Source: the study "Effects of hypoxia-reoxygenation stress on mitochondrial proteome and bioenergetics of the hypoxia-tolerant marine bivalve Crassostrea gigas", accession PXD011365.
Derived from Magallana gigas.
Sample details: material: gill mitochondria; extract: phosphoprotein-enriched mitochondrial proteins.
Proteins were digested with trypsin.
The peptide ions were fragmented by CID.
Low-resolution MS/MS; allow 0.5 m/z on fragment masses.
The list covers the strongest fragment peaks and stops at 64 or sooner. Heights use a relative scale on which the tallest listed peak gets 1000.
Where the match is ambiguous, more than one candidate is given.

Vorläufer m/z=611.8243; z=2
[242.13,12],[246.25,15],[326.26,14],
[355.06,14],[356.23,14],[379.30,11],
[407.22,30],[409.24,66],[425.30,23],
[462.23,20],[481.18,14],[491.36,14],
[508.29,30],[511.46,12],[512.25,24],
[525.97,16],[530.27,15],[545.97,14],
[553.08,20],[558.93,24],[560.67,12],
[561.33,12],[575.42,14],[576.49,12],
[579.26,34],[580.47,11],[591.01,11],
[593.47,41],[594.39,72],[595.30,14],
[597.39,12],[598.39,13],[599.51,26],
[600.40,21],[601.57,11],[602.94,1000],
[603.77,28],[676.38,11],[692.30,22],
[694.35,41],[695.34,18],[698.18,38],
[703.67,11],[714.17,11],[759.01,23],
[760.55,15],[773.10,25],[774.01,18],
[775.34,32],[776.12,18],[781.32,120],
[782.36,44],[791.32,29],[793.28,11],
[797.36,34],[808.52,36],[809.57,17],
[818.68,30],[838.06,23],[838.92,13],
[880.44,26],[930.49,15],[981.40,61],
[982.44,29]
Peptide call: QLTVSDAVYAR [99%]
Modified residues: none
Formula: C53H87N15O18
Theoretical neutral mass: 1221.6354 Da
Precursor mass error: -1.1 ppm
Share of listed intensity explained: 62%
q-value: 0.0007
Measured neutral mass: 1221.634 Da
Residues whose order the peaks leave open: Q1-L2, Y9-R11
Assigned peaks:
m/z 602.94: prec-H2O++
m/z 781.32: y7+
m/z 409.24: y3+
m/z 981.40: y9+
m/z 782.36: y7+ M+1
m/z 694.35: y6+
m/z 579.26: y5+
m/z 797.36: b8-NH3+
m/z 508.29: y4+
m/z 982.44: y9+ M+1
m/z 880.44: y8+
m/z 512.25: b5-NH3+
m/z 425.30: b4-NH3+
m/z 695.34: y6+ M+1